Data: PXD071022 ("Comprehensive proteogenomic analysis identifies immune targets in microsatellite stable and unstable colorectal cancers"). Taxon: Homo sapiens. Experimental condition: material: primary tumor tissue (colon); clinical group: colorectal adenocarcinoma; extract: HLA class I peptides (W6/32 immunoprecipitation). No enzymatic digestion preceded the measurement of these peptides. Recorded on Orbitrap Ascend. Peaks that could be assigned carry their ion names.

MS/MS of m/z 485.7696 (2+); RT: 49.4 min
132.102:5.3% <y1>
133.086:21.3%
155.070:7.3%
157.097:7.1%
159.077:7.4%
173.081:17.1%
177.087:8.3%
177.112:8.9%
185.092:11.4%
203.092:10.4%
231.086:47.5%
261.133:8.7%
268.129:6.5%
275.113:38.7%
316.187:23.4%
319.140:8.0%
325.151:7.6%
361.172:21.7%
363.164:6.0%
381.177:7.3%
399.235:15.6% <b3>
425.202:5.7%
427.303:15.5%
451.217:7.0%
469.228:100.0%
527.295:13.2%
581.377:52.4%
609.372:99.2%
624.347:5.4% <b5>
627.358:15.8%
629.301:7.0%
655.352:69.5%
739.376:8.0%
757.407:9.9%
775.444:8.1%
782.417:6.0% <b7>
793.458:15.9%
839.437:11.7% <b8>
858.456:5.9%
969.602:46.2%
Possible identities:
* RELPQASGL (80%)
* REAGIQPSL (5%)
The fragments do not clearly separate these candidates.
Precursor neutral mass: 969.525 Da